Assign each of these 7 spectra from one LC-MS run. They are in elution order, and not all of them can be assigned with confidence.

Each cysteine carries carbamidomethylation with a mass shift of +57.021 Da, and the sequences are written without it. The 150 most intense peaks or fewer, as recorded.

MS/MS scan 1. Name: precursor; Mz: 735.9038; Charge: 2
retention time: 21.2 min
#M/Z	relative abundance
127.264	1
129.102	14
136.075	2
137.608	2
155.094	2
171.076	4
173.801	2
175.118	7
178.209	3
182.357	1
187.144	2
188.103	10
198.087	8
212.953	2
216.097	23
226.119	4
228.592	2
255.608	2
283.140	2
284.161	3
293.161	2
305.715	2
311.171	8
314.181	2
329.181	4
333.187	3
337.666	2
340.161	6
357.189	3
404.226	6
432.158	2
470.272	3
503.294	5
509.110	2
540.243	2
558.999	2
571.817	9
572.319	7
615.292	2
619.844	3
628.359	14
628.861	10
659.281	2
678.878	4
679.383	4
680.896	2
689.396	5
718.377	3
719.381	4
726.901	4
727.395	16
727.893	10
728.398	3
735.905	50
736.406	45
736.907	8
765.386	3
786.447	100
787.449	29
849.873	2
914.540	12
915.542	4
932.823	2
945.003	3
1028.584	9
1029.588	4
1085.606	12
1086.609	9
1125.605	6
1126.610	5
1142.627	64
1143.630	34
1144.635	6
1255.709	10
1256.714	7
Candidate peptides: {"NTIGGNKPSVVASAR": "99%"}
Mods: none | Protein: Fibronectin, type III domain protein (Fjoh_0912, A5FLH1) | Protein positions: 329-343 | Measured neutral mass: 1469.793 Da | Residues the ladder does not order: S9-V10, S13-A14
Marked peaks:
| m/z | ion |
|---|---|
| 175.118 | y1 |
| 188.103 | a2 |
| 198.087 | b2-H2O |
| 216.097 | b2 |
| 284.161 | internal-PSV |
| 311.171 | b3-H2O |
| 329.181 | b3 |
| 333.187 | y3 |
| 357.189 | internal-GGNK |
| 404.226 | y4 |
| 503.294 | y5 |
| 540.243 | b6-NH3 |
| 571.817 | y12++ |
| 572.319 | y12++ M+1 |
| 619.844 | y13-NH3++ |
| 628.359 | y13++ |
| 628.861 | y13++ M+1 |
| 678.878 | y14++ |
| 679.383 | y14++ M+1 |
| 689.396 | y7 |
| 726.901 | precursor-H2O++ |
| 727.395 | precursor-NH3++ |
| 727.893 | precursor-NH3++ M+1 |
| 728.398 | precursor-NH3++ M+2 |
| 735.905 | precursor++ |
| 736.406 | precursor++ M+1 |
| 736.907 | precursor++ M+2 |
| 765.386 | b8-NH3 |
| 786.447 | y8 |
| 787.449 | y8 M+1 |
| 914.540 | y9 |
| 915.542 | y9 M+1 |
| 1028.584 | y10 |
| 1029.588 | y10 M+1 |
| 1085.606 | y11 |
| 1086.609 | y11 M+1 |
| 1125.605 | y12-NH3 |
| 1126.610 | y12-NH3 M+1 |
| 1142.627 | y12 |
| 1143.630 | y12 M+1 |
| 1144.635 | y12 M+2 |
| 1255.709 | y13 |
| 1256.714 | y13 M+1 |

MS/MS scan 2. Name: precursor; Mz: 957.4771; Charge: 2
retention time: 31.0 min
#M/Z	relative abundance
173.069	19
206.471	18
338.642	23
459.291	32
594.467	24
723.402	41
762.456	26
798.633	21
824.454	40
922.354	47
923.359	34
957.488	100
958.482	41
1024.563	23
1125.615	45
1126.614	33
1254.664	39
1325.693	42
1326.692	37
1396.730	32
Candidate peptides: {"GTTGGGSAAETTVTTYAQLK": "90%"}
Mods: none | Protein: Candidate pectin or pectate lyase Polysaccharide lyase family 1 (Fjoh_2566, A5FGT3) | Protein positions: 64-83 | Measured neutral mass: 1912.940 Da | Residues the ladder does not order: G1-S7, T12-V13, T15-Y16, A17-K20
Marked peaks:
| m/z | ion |
|---|---|
| 459.291 | y4 |
| 723.402 | y6 |
| 824.454 | y7 |
| 1024.563 | y9 |
| 1125.615 | y10 |
| 1126.614 | y10 M+1 |
| 1254.664 | y11 |
| 1325.693 | y12 |
| 1326.692 | y12 M+1 |
| 1396.730 | y13 |

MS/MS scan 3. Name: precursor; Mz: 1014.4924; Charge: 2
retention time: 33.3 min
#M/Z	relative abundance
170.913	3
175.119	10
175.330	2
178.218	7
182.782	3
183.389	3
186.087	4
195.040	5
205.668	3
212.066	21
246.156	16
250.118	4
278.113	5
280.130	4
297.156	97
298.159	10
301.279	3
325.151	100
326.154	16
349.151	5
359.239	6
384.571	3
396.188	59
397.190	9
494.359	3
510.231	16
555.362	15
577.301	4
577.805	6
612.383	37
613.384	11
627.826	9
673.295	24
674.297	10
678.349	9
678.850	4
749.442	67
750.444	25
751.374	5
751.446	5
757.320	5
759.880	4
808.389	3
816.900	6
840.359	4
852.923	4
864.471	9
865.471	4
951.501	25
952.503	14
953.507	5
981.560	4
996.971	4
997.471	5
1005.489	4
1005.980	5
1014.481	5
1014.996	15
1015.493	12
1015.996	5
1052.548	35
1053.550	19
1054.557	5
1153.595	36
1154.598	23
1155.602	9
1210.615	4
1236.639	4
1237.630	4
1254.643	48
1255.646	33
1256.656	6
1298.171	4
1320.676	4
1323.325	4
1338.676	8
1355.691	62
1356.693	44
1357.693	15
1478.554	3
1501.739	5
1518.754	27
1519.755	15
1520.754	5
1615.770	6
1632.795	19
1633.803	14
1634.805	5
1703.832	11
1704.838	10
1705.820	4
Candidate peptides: {"ND[Dehydrated]IANYTTTTSDHGPVIAR": "90%"}
Mods: dehydration on D2 | Protein: Endonuclease/exonuclease/phosphatase (Fjoh_0074, A5FNW0) | Protein positions: 1013-1031 | Measured neutral mass: 2026.970 Da | Residues the ladder does not order: N1-D2, P15-V16
Marked peaks:
| m/z | ion |
|---|---|
| 175.119 | y1 |
| 186.087 | internal-AN |
| 195.040 | b2-NH3 |
| 212.066 | b2 |
| 246.156 | y2 |
| 250.118 | internal-NY-CO |
| 278.113 | internal-NY |
| 297.156 | a3 |
| 298.159 | a3 M+1 |
| 325.151 | b3 |
| 326.154 | b3 M+1 |
| 349.151 | internal-ANY |
| 359.239 | y3 |
| 396.188 | b4 |
| 397.190 | b4 M+1 |
| 510.231 | b5 |
| 555.362 | y5 |
| 577.301 | y11++ |
| 612.383 | y6 |
| 613.384 | y6 M+1 |
| 627.826 | y12++ |
| 673.295 | b6 |
| 674.297 | b6 M+1 |
| 678.349 | y13++ |
| 678.850 | y13++ M+1 |
| 749.442 | y7 |
| 750.444 | y7 M+1 |
| 751.374 | y14-NH3++ |
| 751.446 | y7 M+2 |
| 757.320 | b7-NH3 |
| 759.880 | y14++ |
| 808.389 | y15-NH3++ |
| 816.900 | y15++ |
| 864.471 | y8 |
| 865.471 | y8 M+1 |
| 951.501 | y9 |
| 952.503 | y9 M+1 |
| 953.507 | y9 M+2 |
| 1005.489 | precursor-H2O++ |
| 1052.548 | y10 |
| 1053.550 | y10 M+1 |
| 1054.557 | y10 M+2 |
| 1153.595 | y11 |
| 1154.598 | y11 M+1 |
| 1155.602 | y11 M+2 |
| 1236.639 | y12-H2O |
| 1254.643 | y12 |
| 1255.646 | y12 M+1 |
| 1256.656 | y12 M+2 |
| 1338.676 | y13-NH3 |
| 1355.691 | y13 |
| 1356.693 | y13 M+1 |
| 1357.693 | y13 M+2 |
| 1501.739 | y14-NH3 |
| 1518.754 | y14 |
| 1519.755 | y14 M+1 |
| 1520.754 | y14 M+2 |
| 1615.770 | y15-NH3 |
| 1632.795 | y15 |
| 1633.803 | y15 M+1 |
| 1634.805 | y15 M+2 |
| 1703.832 | y16 |
| 1704.838 | y16 M+1 |

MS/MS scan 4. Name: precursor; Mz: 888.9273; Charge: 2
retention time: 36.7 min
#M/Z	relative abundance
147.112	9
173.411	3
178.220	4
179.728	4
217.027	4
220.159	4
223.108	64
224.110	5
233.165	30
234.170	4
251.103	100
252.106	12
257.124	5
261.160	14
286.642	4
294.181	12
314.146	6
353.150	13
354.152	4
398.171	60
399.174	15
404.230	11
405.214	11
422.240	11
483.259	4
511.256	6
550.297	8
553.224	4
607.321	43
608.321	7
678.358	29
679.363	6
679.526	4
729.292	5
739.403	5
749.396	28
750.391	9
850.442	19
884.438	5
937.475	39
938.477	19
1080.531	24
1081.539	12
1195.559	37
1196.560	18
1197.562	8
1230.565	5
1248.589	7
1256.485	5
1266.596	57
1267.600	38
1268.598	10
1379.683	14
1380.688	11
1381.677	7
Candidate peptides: {"SYFIADE[Methyl]STAAGQQFK": "90%"}
Mods: methylation on E7 | Protein: Hypothetical lipoprotein (Fjoh_5006, A5F9W8) | Protein positions: 92-107 | Measured neutral mass: 1775.840 Da | Residues the ladder does not order: S1-Y2
Marked peaks:
| m/z | ion |
|---|---|
| 147.112 | y1 |
| 223.108 | a2 |
| 224.110 | a2 M+1 |
| 233.165 | internal-FI-CO |
| 234.170 | internal-FI-CO M+1 |
| 251.103 | b2 |
| 252.106 | b2 M+1 |
| 257.124 | internal-QQ |
| 261.160 | internal-FI |
| 294.181 | y2 |
| 314.146 | internal-GQQ |
| 398.171 | b3 |
| 399.174 | b3 M+1 |
| 404.230 | y3-H2O |
| 405.214 | y3-NH3 |
| 422.240 | y3 |
| 483.259 | a4 |
| 511.256 | b4 |
| 550.297 | y4 |
| 607.321 | y5 |
| 608.321 | y5 M+1 |
| 678.358 | y6 |
| 679.363 | y6 M+1 |
| 749.396 | y7 |
| 850.442 | y8 |
| 937.475 | y9 |
| 938.477 | y9 M+1 |
| 1080.531 | y10 |
| 1081.539 | y10 M+1 |
| 1195.559 | y11 |
| 1196.560 | y11 M+1 |
| 1197.562 | y11 M+2 |
| 1248.589 | y12-H2O |
| 1266.596 | y12 |
| 1267.600 | y12 M+1 |
| 1268.598 | y12 M+2 |
| 1379.683 | y13 |
| 1380.688 | y13 M+1 |

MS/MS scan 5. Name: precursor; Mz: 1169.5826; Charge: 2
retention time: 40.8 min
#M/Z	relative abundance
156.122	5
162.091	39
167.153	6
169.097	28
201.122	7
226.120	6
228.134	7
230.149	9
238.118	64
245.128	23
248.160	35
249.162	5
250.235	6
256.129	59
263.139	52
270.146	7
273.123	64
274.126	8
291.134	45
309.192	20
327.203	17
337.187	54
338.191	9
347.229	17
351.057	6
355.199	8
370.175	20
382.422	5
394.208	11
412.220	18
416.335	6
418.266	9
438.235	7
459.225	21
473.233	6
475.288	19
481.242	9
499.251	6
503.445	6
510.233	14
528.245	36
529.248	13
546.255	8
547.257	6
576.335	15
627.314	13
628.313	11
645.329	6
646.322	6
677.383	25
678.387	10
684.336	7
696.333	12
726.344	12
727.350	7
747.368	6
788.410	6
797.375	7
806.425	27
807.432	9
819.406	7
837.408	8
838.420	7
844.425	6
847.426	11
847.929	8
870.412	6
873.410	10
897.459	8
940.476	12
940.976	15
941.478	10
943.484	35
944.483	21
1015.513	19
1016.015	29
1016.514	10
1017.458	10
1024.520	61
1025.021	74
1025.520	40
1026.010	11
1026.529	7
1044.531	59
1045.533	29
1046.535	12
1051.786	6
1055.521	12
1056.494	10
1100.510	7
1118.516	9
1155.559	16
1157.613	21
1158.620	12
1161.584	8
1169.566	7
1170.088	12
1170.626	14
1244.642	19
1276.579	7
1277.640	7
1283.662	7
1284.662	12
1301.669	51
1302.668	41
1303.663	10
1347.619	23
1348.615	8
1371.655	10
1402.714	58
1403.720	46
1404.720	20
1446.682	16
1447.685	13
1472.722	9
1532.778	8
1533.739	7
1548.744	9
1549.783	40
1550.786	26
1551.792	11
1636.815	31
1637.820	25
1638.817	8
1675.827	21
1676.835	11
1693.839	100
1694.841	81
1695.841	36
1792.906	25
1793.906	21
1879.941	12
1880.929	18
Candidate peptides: {"[Acetyl]-FTPASVGSFTGSITHETTGAVTK": "85%"}
Mods: acetylation on the N-terminus | Protein: Endonuclease/exonuclease/phosphatase (Fjoh_0074, A5FNW0) | Protein positions: 425-447 | Measured neutral mass: 2337.151 Da | Residues the ladder does not order: F1-T2, P3-A4, T22-K23
Marked peaks:
| m/z | ion |
|---|---|
| 162.091 | a1 |
| 169.097 | internal-PA |
| 201.122 | internal-SI |
| 228.134 | internal-GAV |
| 230.149 | y2-H2O |
| 238.118 | internal-PAS-H2O |
| 248.160 | y2 |
| 249.162 | y2 M+1 |
| 256.129 | internal-PAS |
| 263.139 | a2 |
| 270.146 | internal-TPA |
| 273.123 | b2-H2O |
| 274.126 | b2-H2O M+1 |
| 291.134 | b2 |
| 347.229 | y3 |
| 355.199 | internal-PASV |
| 370.175 | b3-H2O |
| 412.220 | internal-PASVG |
| 418.266 | y4 |
| 459.225 | b4 |
| 475.288 | y5 |
| 481.242 | internal-ITHE |
| 499.251 | internal-PASVGS |
| 528.245 | b5-H2O |
| 529.248 | b5-H2O M+1 |
| 546.255 | b5 |
| 576.335 | y6 |
| 627.314 | b6-H2O |
| 645.329 | b6 |
| 677.383 | y7 |
| 678.387 | y7 M+1 |
| 684.336 | b7-H2O |
| 788.410 | y8-H2O |
| 806.425 | y8 |
| 807.432 | y8 M+1 |
| 847.426 | y17++ |
| 847.929 | y17++ M+1 |
| 940.476 | y19++ |
| 940.976 | y19++ M+1 |
| 941.478 | y19++ M+2 |
| 943.484 | y9 |
| 944.483 | y9 M+1 |
| 1015.513 | y21-H2O++ |
| 1016.015 | y21-H2O++ M+1 |
| 1016.514 | y21-H2O++ M+2 |
| 1024.520 | y21++ |
| 1025.021 | y21++ M+1 |
| 1025.520 | y21++ M+2 |
| 1044.531 | y10 |
| 1045.533 | y10 M+1 |
| 1046.535 | y10 M+2 |
| 1157.613 | y11 |
| 1158.620 | y11 M+1 |
| 1244.642 | y12 |
| 1283.662 | y13-H2O |
| 1301.669 | y13 |
| 1302.668 | y13 M+1 |
| 1303.663 | y13 M+2 |
| 1402.714 | y14 |
| 1403.720 | y14 M+1 |
| 1404.720 | y14 M+2 |
| 1549.783 | y15 |
| 1550.786 | y15 M+1 |
| 1551.792 | y15 M+2 |
| 1636.815 | y16 |
| 1637.820 | y16 M+1 |
| 1638.817 | y16 M+2 |
| 1675.827 | y17-H2O |
| 1676.835 | y17-H2O M+1 |
| 1693.839 | y17 |
| 1694.841 | y17 M+1 |
| 1695.841 | y17 M+2 |
| 1792.906 | y18 |
| 1793.906 | y18 M+1 |
| 1879.941 | y19 |
| 1880.929 | y19 M+1 |

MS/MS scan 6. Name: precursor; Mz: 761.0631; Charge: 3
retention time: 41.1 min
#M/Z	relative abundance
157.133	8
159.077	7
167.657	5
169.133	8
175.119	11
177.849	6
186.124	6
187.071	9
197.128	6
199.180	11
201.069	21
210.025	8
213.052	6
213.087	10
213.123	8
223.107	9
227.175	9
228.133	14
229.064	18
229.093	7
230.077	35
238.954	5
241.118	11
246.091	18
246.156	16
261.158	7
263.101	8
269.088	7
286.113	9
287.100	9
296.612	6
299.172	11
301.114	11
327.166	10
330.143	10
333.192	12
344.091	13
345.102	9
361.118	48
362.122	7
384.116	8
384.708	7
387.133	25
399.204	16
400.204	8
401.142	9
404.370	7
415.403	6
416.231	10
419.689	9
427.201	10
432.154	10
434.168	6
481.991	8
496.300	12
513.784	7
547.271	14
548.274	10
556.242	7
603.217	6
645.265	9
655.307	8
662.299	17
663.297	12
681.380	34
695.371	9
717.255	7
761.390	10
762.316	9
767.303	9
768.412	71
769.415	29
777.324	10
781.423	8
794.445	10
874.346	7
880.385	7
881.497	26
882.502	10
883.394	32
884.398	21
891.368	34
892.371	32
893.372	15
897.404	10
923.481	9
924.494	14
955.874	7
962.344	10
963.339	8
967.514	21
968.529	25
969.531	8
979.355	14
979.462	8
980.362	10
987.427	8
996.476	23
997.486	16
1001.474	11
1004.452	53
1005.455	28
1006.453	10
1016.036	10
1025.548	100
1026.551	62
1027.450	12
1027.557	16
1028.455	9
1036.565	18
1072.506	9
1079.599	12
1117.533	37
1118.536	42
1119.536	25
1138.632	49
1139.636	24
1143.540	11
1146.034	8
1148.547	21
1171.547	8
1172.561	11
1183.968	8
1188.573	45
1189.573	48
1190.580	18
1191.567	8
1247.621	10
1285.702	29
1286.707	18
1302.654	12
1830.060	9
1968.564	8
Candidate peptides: {"VPE[Methyl]WENNLFIGSLSGQHIAR": "45%", "VPEWE[Methyl]NNLFIGSLSGQHIAR": "45%"}
Same sequence; the site is what is uncertain.
Protein: Glucose sorbosone dehydrogenase (Fjoh_3307, A5FEP9) | Protein positions: 341-360 | Measured neutral mass: 2280.167 Da
Marked peaks under the best match:
| m/z | ion |
|---|---|
| 169.133 | a2 |
| 175.119 | y1 |
| 197.128 | b2 |
| 246.156 | y2 |
| 384.708 | y7++ |
| 427.201 | internal-PE[Methyl]W |
| 496.300 | y4 |
| 556.242 | internal-PE[Methyl]WE |
| 655.307 | b5 |
| 681.380 | y6 |
| 768.412 | y7 |
| 769.415 | y7 M+1 |
| 881.497 | y8 |
| 882.502 | y8 M+1 |
| 883.394 | b7 |
| 884.398 | b7 M+1 |
| 968.529 | y9 |
| 969.531 | y9 M+1 |
| 979.462 | b8-NH3 |
| 996.476 | b8 |
| 997.486 | b8 M+1 |
| 1025.548 | y10 |
| 1026.551 | y10 M+1 |
| 1027.557 | y10 M+2 |
| 1138.632 | y11 |
| 1139.636 | y11 M+1 |
| 1143.540 | b9 |
| 1285.702 | y12 |
| 1286.707 | y12 M+1 |

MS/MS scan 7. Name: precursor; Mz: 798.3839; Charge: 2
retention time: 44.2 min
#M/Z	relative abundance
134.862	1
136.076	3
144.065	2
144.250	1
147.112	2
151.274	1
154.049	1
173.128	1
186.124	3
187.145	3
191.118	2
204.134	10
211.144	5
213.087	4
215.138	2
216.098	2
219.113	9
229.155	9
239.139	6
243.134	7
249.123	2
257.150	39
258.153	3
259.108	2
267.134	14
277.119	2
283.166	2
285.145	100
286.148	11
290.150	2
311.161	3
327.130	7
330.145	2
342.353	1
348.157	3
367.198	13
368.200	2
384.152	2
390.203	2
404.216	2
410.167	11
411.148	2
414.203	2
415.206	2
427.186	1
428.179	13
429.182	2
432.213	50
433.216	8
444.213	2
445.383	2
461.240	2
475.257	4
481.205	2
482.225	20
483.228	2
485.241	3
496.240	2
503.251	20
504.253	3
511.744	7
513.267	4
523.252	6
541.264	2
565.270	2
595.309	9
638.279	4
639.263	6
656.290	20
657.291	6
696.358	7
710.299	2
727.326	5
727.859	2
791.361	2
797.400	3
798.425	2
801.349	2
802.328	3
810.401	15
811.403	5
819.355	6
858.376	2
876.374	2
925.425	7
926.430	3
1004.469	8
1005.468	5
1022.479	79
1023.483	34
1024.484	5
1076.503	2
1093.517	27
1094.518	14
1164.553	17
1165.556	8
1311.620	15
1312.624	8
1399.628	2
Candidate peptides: {"[Acetyl]-IEFAAPDNTIDYGK": "85%"}
Mods: acetylation on the N-terminus | Protein: DUF1573 domain-containing protein (Fjoh_2277, A5FHL9) | Protein positions: 37-50 | Measured neutral mass: 1594.753 Da | Residues the ladder does not order: I1-E2
Marked peaks:
| m/z | ion |
|---|---|
| 136.076 | immonium Y |
| 147.112 | y1 |
| 186.124 | y2-H2O |
| 187.145 | internal-TI-CO |
| 191.118 | internal-FA-CO |
| 204.134 | y2 |
| 213.087 | internal-PD |
| 215.138 | internal-TI |
| 216.098 | internal-NT |
| 219.113 | internal-FA |
| 249.123 | internal-EF-CO |
| 257.150 | a2 |
| 258.153 | a2 M+1 |
| 259.108 | internal-EF-H2O |
| 267.134 | b2-H2O |
| 277.119 | internal-EF |
| 285.145 | b2 |
| 286.148 | b2 M+1 |
| 290.150 | internal-FAA |
| 327.130 | internal-PDN |
| 330.145 | internal-EFA-H2O |
| 348.157 | internal-EFA |
| 367.198 | y3 |
| 368.200 | y3 M+1 |
| 404.216 | a3 |
| 414.203 | b3-H2O |
| 428.179 | internal-PDNT |
| 429.182 | internal-PDNT M+1 |
| 432.213 | b3 |
| 433.216 | b3 M+1 |
| 444.213 | internal-DNTI |
| 475.257 | a4 |
| 482.225 | y4 |
| 483.228 | y4 M+1 |
| 485.241 | b4-H2O |
| 503.251 | b4 |
| 504.253 | b4 M+1 |
| 511.744 | y9++ |
| 541.264 | internal-PDNTI |
| 595.309 | y5 |
| 656.290 | internal-PDNTID |
| 657.291 | internal-PDNTID M+1 |
| 696.358 | y6 |
| 810.401 | y7 |
| 811.403 | y7 M+1 |
| 925.425 | y8 |
| 926.430 | y8 M+1 |
| 1004.469 | y9-H2O |
| 1005.468 | y9-H2O M+1 |
| 1022.479 | y9 |
| 1023.483 | y9 M+1 |
| 1024.484 | y9 M+2 |
| 1093.517 | y10 |
| 1094.518 | y10 M+1 |
| 1164.553 | y11 |
| 1165.556 | y11 M+1 |
| 1311.620 | y12 |
| 1312.624 | y12 M+1 |

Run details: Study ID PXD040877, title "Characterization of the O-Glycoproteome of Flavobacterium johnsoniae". The specimen is from Flavobacterium johnsoniae UW101. The sample: strain: UW101; extract: SDS-PAGE gel bands, trypsin digest. The sample was digested using trypsin. The measurements were made on Orbitrap Fusion Lumos.